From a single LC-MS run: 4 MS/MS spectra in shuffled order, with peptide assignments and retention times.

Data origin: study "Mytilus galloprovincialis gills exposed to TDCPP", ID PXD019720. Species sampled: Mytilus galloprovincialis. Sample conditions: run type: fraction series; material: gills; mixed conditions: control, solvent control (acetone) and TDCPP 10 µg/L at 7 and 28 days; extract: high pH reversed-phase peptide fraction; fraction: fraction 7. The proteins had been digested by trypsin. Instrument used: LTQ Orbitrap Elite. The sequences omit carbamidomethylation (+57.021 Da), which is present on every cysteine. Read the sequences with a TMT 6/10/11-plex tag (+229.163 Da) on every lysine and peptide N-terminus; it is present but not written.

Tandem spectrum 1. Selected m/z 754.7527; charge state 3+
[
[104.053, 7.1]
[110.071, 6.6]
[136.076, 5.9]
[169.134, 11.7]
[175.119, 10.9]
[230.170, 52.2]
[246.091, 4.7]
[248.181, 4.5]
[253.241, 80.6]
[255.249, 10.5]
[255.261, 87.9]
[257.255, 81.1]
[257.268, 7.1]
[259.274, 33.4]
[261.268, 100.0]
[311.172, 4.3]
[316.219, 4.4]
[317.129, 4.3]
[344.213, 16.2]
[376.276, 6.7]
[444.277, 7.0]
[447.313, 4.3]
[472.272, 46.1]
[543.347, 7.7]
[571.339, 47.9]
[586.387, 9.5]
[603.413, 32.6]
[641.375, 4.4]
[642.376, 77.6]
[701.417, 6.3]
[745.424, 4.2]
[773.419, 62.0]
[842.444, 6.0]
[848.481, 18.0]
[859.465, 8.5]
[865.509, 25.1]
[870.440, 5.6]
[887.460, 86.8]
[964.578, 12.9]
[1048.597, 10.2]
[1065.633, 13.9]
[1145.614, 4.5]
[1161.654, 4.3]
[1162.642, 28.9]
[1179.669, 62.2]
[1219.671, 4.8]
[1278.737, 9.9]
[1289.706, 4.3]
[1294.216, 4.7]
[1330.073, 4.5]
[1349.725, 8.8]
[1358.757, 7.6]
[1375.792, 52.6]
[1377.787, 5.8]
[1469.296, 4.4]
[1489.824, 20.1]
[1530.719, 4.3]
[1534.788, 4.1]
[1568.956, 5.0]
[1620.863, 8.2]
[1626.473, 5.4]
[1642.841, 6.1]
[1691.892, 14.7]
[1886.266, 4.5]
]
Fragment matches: b6 = 887.460, b4 = 642.376, y8 = 1179.669, b5 = 773.419, y10 = 1375.792, whole tag = 230.170, b3 = 571.339, b2 = 472.272, y3 = 603.413, y8-NH3 = 1162.642, y5 = 865.509, y11 = 1489.824, y5-NH3 = 848.481, b1 = 344.213, y7 = 1065.633, y6 = 964.578, y1 = 175.119, y7-NH3 = 1048.597, y9 = 1278.737, y3-NH3 = 586.387, a6 = 859.465, y12 = 1620.863, a3 = 543.347, y10-NH3 = 1358.757, M immonium = 104.053, a2 = 444.277, y4-NH3 = 701.417, b6-NH3 = 870.440, int(MN) = 246.091, a1 = 316.219, y8-H2O = 1161.654, int(AMN) = 317.129, int(NPV) = 311.172, y11²⁺ = 745.424
First choice: NQVAMNPVNTVFDAKR [0.99]
RT (min): 125.2

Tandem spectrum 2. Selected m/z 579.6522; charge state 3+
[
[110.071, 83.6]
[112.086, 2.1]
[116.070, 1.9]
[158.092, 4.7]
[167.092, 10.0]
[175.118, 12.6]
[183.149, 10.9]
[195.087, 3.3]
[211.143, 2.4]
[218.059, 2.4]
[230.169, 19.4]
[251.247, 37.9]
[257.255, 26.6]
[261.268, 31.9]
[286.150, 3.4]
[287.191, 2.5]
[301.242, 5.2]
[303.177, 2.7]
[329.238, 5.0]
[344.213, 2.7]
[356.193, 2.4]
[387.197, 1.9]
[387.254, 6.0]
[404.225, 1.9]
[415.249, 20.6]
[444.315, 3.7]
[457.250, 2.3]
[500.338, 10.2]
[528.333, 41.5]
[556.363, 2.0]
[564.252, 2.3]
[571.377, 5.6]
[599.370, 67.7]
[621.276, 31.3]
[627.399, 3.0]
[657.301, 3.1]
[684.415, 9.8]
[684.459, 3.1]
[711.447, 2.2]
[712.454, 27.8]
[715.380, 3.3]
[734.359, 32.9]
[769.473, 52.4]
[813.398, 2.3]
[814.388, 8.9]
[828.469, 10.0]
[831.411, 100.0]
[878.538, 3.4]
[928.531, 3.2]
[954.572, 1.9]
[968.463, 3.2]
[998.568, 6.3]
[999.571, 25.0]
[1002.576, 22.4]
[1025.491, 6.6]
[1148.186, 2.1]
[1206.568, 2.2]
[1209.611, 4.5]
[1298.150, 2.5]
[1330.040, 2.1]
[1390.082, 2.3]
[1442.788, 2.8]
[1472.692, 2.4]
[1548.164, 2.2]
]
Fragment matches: y8 = 831.411, H immonium = 110.071, b5 = 599.370, b7 = 769.473, b4 = 528.333, y7 = 734.359, y6 = 621.276, b6 = 712.454, b3 = 415.249, whole tag = 230.169, y1 = 175.118, int(PL-CO) = 183.149, a4 = 500.338, int(GH-CO) = 167.092, y8-NH3 = 814.388, y10 = 1025.491, a3 = 387.254, a5 = 571.377, y1-NH3 = 158.092, y12 = 1209.611, y3-NH3 = 286.150, int(GH) = 195.087, y9 = 968.463, a6 = 684.459, y3 = 303.177, b2 = 344.213, b1 = 287.191, int(GC) = 218.059, int(PL) = 211.143, y5 = 564.252, y8-H2O = 813.398, R-NH3 immonium = 112.086, y4-NH3 = 387.197, y4 = 404.225
First choice: GGAIALGHPLGCTGAR [0.99]
RT (min): 81.3

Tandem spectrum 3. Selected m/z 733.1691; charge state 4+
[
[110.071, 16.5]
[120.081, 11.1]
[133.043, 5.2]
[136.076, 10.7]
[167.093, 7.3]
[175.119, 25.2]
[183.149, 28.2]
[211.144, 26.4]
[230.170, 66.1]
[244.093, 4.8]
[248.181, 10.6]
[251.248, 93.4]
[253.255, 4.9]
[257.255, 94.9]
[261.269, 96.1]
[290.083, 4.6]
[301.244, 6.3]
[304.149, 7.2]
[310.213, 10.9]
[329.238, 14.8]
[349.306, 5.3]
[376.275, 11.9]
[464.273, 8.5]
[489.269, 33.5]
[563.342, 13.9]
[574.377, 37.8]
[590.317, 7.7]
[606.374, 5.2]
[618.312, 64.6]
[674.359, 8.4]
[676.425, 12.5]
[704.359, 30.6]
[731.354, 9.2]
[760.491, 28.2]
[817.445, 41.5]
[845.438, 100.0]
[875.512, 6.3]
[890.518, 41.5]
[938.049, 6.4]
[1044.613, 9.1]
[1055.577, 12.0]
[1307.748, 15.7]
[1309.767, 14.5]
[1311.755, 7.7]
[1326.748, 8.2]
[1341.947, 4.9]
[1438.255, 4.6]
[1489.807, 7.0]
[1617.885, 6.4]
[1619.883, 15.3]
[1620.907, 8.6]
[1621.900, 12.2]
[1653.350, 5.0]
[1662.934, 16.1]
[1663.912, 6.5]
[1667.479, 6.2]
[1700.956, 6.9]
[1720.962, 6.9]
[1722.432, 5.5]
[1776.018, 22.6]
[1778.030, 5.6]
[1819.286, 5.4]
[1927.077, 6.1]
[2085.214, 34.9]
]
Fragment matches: b5 = 845.438, whole tag = 230.170, b3 = 618.312, a5 = 817.445, y14 = 2085.214, b2 = 489.269, y4 = 760.491, y1 = 175.119, y11 = 1776.018, y10 = 1662.934, b1 = 329.238, b7 = 1055.577, int(PIV) = 310.213, a3 = 590.317, b17-H2O²⁺ = 1311.755, y12²⁺ = 938.049, y5 = 875.512, a1 = 301.244, C(cam) immonium = 133.043
First choice: VCENIPIVLCGNKVDIKDR [0.99]
RT (min): 136.7

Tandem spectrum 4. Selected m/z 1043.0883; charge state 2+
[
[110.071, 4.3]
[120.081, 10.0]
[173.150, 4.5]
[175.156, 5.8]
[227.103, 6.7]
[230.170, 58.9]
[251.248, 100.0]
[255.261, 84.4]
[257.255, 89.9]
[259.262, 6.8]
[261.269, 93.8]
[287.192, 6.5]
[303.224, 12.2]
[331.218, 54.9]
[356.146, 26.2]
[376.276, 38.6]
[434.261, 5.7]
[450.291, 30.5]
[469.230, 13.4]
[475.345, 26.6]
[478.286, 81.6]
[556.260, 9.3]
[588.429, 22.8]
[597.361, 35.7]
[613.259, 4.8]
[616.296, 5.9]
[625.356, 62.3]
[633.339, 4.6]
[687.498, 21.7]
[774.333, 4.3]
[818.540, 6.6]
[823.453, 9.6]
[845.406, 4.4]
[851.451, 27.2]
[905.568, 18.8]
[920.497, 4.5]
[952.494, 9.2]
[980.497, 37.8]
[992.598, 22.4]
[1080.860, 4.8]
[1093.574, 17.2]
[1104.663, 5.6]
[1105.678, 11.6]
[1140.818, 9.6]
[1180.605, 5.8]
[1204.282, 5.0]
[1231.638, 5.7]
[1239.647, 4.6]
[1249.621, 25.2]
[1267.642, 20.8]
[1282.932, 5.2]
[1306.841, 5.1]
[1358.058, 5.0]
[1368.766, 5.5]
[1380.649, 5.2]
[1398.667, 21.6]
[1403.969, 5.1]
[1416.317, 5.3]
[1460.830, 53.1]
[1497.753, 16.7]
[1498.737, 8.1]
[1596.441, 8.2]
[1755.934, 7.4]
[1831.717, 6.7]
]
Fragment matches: b2 = 478.286, b3 = 625.356, whole tag = 230.170, b1 = 331.218, y11 = 1460.830, y1 = 376.276, b6 = 980.497, a3 = 597.361, a2 = 450.291, b5 = 851.451, y2 = 475.345, int(PEE) = 356.146, b9-H2O = 1249.621, y3 = 588.429, y7 = 992.598, y4 = 687.498, b10 = 1398.667, b9 = 1267.642, y6 = 905.568, b7 = 1093.574, b11 = 1497.753, int(PEEI) = 469.230, a1 = 303.224, y8 = 1105.678, F immonium = 120.081, a5 = 823.453, int(PEEIS) = 556.260, a6 = 952.494, int(PE) = 227.103, y5 = 818.540, b8 = 1180.605, a9 = 1239.647
First choice: TFFPEEISSMVLVK [0.99]
RT (min): 208.4